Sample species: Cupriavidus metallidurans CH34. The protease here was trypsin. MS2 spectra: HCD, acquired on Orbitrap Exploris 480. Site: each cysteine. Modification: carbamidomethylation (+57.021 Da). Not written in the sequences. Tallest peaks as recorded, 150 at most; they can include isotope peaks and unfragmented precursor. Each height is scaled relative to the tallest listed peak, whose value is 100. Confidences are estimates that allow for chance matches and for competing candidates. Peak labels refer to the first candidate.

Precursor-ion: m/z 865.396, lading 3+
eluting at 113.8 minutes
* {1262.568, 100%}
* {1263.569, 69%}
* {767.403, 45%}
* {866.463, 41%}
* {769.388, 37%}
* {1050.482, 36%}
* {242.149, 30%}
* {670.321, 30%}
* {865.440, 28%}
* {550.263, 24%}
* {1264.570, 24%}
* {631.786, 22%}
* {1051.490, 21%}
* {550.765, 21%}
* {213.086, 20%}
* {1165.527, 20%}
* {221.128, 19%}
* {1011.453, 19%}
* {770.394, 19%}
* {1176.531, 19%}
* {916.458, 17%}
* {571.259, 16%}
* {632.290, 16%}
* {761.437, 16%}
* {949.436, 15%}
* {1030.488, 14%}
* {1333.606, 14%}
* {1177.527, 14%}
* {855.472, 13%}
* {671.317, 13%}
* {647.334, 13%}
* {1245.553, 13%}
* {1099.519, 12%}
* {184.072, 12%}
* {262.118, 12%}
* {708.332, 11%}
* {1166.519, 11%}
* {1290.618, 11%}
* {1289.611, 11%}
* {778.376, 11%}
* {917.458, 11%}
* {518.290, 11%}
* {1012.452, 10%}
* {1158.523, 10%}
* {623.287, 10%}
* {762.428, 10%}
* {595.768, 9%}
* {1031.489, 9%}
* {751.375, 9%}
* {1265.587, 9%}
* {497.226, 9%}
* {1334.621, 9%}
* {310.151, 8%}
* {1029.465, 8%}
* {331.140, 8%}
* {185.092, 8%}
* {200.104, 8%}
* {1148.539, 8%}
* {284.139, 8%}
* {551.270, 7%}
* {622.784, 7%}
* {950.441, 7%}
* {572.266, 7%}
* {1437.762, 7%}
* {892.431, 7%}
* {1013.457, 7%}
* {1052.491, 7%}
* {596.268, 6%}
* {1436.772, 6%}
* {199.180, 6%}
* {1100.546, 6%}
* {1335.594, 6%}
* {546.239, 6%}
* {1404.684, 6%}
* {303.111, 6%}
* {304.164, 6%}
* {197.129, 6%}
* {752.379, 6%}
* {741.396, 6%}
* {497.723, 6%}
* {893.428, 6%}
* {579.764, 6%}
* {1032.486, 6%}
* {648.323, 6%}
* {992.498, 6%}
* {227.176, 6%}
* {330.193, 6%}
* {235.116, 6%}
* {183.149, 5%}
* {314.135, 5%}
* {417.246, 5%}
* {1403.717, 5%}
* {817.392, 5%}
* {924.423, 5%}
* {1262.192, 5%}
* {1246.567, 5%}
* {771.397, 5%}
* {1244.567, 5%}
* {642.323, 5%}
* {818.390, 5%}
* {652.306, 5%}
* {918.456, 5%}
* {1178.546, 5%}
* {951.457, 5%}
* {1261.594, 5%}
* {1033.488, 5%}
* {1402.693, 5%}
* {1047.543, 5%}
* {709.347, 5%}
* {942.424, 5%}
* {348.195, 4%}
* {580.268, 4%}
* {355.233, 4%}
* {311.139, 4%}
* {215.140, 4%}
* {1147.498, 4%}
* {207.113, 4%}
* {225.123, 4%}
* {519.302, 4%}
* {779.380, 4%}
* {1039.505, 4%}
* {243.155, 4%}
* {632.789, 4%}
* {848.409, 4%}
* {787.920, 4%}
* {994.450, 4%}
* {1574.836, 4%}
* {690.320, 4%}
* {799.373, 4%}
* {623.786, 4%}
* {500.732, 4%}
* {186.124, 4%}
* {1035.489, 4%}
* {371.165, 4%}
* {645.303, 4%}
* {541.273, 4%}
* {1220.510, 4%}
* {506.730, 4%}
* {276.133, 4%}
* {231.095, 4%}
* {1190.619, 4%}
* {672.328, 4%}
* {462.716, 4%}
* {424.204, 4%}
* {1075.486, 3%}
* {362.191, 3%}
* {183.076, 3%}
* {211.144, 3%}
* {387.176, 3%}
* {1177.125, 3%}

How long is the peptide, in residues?
The peptide is 23 residues long.

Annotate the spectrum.
1262.568 -> y11, 1263.569 -> y11 M+1, 769.388 -> b7, 1050.482 -> y9, 670.321 -> b6, 1264.570 -> y11 M+2, 631.786 -> y11 2+, 1051.490 -> y9 M+1, 1165.527 -> y10, 770.394 -> b7 M+1, 916.458 -> b8, 632.290 -> y11 2+ M+1, 949.436 -> y8, 1030.488 -> b9, 1333.606 -> y12, 647.334 -> y5, 1245.553 -> y11-NH3, 778.376 -> y6, 917.458 -> b8 M+1, 518.290 -> y4, 623.287 -> y11-H2O 2+ M+1, 1031.489 -> b9 M+1, 751.375 -> b7-H2O, 622.784 -> y11-H2O 2+, 950.441 -> y8 M+1, 892.431 -> y7, 1052.491 -> y9 M+2, 303.111 -> internal-CAA, 304.164 -> y2, 197.129 -> b2, 752.379 -> b7-H2O M+1, 741.396 -> a7, 893.428 -> y7 M+1, 1032.486 -> b9 M+2, 314.135 -> internal-PDT, 417.246 -> y3, 1246.567 -> y11-NH3 M+1, 771.397 -> b7 M+2, 1244.567 -> y11-H2O, 642.323 -> a6, 652.306 -> b6-H2O, 918.456 -> b8 M+2, 1033.488 -> b9 M+3, 1147.498 -> y10-H2O, 779.380 -> y6 M+1, 632.789 -> y11 2+ M+2, 623.786 -> y11-H2O 2+ M+2, 541.273 -> b5

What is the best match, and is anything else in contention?
VPWSAEVFNCAAPDTGNMETLER
How sure: near certain
Not ruled out: none found